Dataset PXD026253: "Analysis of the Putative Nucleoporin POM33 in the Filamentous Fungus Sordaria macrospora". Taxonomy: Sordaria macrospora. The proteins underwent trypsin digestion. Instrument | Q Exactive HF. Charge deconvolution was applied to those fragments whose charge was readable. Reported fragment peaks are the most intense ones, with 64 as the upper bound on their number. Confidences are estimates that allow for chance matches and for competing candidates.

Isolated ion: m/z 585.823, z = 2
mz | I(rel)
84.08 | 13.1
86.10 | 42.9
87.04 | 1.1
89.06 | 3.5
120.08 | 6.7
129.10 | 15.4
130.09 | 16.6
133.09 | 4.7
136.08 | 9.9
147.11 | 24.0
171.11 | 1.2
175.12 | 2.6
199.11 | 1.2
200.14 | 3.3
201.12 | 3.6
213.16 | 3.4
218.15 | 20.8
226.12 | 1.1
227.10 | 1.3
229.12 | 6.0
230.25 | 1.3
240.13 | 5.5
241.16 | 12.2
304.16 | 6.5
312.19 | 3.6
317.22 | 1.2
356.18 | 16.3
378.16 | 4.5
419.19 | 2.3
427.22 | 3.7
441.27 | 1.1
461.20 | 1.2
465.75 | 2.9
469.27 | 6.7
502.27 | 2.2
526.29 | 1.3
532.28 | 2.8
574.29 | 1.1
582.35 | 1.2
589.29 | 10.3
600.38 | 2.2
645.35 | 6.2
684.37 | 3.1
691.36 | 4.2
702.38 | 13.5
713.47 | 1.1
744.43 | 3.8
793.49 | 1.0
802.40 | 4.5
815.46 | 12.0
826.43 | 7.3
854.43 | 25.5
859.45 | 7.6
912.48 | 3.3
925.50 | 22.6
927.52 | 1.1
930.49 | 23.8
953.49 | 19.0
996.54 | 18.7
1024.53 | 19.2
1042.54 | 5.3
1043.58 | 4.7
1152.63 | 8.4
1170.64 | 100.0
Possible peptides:
  (+27.99)-GLLDVILDER (0.70)
Ions assigned: imm(L/I) = 86.10, a2+ = 171.11, y1+ = 175.12, b2+ = 199.11, y2+ = 304.16, b3+ = 312.19, y3+ = 419.19, b4+ = 427.22, b5+ = 526.29, y4+ = 532.28, y5+ = 645.35, y6+ = 744.43, y7+ = 859.45, b9+ = 996.54, prec+ = 1170.64